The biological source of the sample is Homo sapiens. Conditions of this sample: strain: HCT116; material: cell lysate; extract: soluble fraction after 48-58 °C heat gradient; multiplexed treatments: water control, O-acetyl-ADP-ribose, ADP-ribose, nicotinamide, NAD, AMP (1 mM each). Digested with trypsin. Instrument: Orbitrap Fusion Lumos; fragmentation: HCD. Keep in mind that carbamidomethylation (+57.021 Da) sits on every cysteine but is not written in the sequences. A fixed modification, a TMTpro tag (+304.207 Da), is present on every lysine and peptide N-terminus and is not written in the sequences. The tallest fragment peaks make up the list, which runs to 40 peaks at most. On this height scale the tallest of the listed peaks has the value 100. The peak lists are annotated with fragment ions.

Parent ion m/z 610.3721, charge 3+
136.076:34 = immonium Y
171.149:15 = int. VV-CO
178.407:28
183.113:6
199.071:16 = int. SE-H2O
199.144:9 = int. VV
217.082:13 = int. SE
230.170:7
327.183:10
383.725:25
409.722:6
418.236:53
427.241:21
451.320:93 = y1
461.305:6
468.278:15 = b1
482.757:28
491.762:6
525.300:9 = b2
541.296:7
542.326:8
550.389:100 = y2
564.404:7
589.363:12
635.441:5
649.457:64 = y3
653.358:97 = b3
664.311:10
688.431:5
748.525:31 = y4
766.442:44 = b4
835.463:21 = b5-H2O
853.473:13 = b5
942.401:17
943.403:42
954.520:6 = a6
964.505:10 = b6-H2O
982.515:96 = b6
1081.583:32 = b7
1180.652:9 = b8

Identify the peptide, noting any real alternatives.
YGQISEVVVVK
Est. probability: 99%